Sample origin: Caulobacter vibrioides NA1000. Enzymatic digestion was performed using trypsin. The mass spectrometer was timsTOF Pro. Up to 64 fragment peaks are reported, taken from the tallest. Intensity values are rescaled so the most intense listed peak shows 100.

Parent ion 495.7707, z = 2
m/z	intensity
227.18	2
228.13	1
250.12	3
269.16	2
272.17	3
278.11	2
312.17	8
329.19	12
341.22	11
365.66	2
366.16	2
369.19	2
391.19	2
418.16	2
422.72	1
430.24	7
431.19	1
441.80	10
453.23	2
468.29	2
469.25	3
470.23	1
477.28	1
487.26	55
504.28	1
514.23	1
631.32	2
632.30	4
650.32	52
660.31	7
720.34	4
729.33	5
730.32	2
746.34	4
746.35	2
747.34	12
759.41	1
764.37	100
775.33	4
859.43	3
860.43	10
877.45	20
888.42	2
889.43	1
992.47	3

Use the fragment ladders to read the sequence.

The precursor sits at m/z 495.7707 with charge 2+, so the neutral mass is 989.527 Da.

y ions read from the C-terminal end; the starting point is water plus a proton (19.018):
y ion 329.19: +310.17 = a gap that this step does not resolve
y ion 430.24: +101.05 = T
y ion 487.26: +57.02 = G
y ion 650.32: +163.06 = Y
y ion 764.37: +114.05 = N
y ion 877.45: +113.08 = L/I
From the last y ion up to MH+: 113.08 = L/I

b series read N-terminus first; origin at a proton (1.007):
b2 227.18: +226.17 = a mass that would fit L/I + L/I
b3 341.22: +114.04 = N
b4 504.28: +163.06 = Y
b ion 759.41: +255.13 = a gap that this step does not resolve
From the final b ion to the full peptide (MH+, water subtracted): 213.11 = perhaps G + R, or N + V (order unknown)

The complement of y 329.19 lies 97.06 from b 759.41: P

Result: LLNYGTP(213.11 Da), incomplete where a mass is shown. Leu and Ile weigh the same, so both are written L.

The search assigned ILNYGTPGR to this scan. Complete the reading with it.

Gap 213.11 -> GR (213.123)
Calculated mass 989.529 Da; observed 989.527 Da.

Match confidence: very strong, 99%
Peak assignments:
329.19 y3+
430.24 y4+
487.26 y5+
650.32 y6+
764.37 y7+
877.45 y8+
227.18 b2+
341.22 b3+
504.28 b4+
759.41 b7+
312.17 y3-NH3+
469.25 y5-H2O+
470.23 y5-NH3+
632.30 y6-H2O+
746.35 y7-H2O+
747.34 y7-NH3+
859.43 y8-H2O+
860.43 y8-NH3+
228.13 internal LN
250.12 internal NY-CO
278.11 internal NY
391.19 internal LNY